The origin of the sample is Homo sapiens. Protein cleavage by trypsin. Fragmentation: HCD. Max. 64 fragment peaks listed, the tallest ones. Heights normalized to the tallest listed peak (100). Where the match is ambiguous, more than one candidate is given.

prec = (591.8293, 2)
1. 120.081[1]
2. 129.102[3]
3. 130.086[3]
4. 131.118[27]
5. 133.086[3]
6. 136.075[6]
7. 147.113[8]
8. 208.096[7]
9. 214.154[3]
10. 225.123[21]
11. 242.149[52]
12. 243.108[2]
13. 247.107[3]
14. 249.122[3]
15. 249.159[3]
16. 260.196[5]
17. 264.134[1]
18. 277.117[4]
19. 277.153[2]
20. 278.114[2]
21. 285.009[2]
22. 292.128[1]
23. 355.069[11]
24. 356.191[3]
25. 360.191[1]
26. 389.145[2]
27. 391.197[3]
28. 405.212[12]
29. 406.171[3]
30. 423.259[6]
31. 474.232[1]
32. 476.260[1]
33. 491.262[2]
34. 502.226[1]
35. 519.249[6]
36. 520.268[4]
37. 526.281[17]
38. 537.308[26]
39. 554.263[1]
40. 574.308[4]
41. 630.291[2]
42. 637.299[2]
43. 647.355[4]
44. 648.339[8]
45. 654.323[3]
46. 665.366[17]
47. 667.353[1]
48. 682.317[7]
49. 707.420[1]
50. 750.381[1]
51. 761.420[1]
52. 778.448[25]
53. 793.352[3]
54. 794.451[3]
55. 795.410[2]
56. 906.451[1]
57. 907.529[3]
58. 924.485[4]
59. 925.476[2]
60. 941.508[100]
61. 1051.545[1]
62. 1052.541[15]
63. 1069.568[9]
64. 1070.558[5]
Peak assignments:
y1 +K: 147.113
y2 +L: 260.196
y3 +Y: 423.259
y4 +N: 537.308
y5 +Q: 665.366
y6 +L: 778.448
y7 +Y: 941.508
y8 +Q: 1069.568
b2 +IQ: 242.149
b3 +Y: 405.212
y1-H2O: 129.102
y1-NH3: 130.086
y4-NH3: 520.268
y5-NH3: 648.339
y6-NH3: 761.420
y7-NH3: 924.485
y8-NH3: 1052.541
b2-NH3: 225.123
a2: 214.154
int. QN: 243.108
int. YL-CO: 249.159
int. QY-CO: 264.134
int. YL: 277.153
int. NY: 278.114
int. QY: 292.128
int. LQN: 356.191
int. NYL: 391.197
int. QNY: 406.171
Y immonium: 136.075
Plausible peptides:
1) IQYLQNYLK	0.99
Mods: none
Formula: C56H87N13O15
Theoretical neutral mass: 1181.6445 Da
Precursor error: -0.3 ppm
Protein match: Coiled-coil domain-containing protein 110 (CCDC110, Q8TBZ0)
Protein's organism: Homo sapiens
Residues whose order the peaks leave open: none